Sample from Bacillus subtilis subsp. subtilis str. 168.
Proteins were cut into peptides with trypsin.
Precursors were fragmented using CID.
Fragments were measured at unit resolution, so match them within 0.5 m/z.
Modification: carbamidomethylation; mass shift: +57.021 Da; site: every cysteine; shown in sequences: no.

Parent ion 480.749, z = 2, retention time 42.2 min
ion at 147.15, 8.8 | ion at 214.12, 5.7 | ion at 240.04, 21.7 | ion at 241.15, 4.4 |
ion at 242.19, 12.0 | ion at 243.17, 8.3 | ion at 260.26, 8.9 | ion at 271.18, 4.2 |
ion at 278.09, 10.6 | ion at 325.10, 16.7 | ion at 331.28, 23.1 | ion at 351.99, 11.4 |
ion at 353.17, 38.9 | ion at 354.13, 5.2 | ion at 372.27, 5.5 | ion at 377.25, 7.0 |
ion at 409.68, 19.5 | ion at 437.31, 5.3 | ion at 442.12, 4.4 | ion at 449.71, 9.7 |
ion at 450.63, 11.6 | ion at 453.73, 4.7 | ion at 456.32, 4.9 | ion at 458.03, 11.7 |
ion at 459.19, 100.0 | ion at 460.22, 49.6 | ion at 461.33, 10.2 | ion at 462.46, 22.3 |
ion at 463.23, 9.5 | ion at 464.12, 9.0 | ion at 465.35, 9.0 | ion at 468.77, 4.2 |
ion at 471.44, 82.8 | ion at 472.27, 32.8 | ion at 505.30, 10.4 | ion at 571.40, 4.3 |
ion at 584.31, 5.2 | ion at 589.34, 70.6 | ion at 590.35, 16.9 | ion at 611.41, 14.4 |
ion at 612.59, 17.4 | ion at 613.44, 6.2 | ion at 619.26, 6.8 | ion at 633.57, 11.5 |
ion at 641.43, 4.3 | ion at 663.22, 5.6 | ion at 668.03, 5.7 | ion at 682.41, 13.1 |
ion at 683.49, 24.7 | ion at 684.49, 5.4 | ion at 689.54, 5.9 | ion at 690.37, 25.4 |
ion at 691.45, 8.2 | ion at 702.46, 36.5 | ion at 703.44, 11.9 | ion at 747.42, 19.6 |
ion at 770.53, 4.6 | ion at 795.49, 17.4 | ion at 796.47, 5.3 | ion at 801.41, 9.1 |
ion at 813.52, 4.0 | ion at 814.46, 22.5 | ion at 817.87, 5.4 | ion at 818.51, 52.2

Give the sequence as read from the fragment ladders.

Precursor record: m/z 480.749 | charge 2+ | neutral mass 959.483 Da.

y-ion ladder, read starting at the C-terminus, from H2O plus a proton (19.018):
y1 147.15: +128.13 = K/Q
y2 278.09: +130.94 = M
y3 377.25: +99.16 = V
y4 505.30: +128.05 = K/Q
y5 633.57: +128.27 = K/Q
y6 747.42: +113.85 = N
y7 818.51: +71.09 = A
Subtract the last y ion from the whole peptide (MH+): 141.98 = possibly A + A

Reading from the N-terminal end, the b series starts at a proton (1.007):
b2 214.12: +213.11 = a gap consistent with G + R, or N + V
b4 456.32: +242.20 = a gap consistent with E + L/I, or K/Q + N
b5 584.31: +127.99 = K/Q
b6 683.49: +99.18 = V
b7 814.46: +130.97 = M
Last b ion to MH+ minus water: 128.02 = K/Q

From these steps alone: (141.98 Da)AN(K/Q)(K/Q)VM(K/Q).

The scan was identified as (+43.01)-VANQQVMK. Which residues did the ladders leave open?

141.98 Da is (+43.01)-V, whose residues add up to 142.074.
Whole peptide: calculated 959.486 Da, measured 959.483.

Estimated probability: 0.85
Marked peaks: 471.44 = parent-18^2 | 818.51 = y7 | 683.49 = b6 | 814.46 = b7 | 747.42 = y6 | 633.57 = y5 | 278.09 = y2 | 505.30 = y4 | 801.41 = y7-17 | 260.26 = y2-18 | 147.15 = y1 | 377.25 = y3 | 214.12 = b2 | 684.49 = b6+i | 584.31 = b5 | 456.32 = b4